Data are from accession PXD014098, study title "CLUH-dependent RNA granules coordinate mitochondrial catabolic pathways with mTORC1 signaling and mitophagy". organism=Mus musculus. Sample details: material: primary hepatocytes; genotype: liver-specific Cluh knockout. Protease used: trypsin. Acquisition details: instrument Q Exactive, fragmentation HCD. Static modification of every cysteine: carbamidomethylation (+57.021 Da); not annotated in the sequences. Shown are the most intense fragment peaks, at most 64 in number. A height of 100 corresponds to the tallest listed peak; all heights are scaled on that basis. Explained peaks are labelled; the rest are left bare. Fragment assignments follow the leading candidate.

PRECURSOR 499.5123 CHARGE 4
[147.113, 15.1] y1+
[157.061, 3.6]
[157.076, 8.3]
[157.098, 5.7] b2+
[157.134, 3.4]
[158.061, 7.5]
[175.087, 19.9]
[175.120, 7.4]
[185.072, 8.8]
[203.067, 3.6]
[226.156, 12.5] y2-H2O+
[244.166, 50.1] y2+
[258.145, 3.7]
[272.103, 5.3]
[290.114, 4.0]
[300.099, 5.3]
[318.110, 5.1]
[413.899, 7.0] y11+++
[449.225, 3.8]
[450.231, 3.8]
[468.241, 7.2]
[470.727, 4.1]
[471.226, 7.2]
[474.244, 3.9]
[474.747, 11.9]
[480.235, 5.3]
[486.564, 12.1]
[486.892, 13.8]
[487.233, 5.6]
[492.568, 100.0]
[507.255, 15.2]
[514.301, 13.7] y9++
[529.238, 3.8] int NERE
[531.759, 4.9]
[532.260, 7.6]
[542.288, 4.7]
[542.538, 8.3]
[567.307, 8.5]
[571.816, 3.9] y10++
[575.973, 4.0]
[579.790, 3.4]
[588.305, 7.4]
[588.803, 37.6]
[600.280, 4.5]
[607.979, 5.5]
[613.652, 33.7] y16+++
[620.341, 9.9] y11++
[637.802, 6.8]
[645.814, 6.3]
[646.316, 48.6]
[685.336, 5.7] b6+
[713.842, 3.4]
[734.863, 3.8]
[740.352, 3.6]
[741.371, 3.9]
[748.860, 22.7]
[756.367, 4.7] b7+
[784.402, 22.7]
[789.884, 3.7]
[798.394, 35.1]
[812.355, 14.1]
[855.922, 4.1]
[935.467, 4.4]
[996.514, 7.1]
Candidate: GVNEREAPDDRLQTAVPK
Confidence in the match: 0.90
Theoretical neutral mass: 1994.0181 Da; Explained intensity: 23%; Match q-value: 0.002; Protein's organism: Mus musculus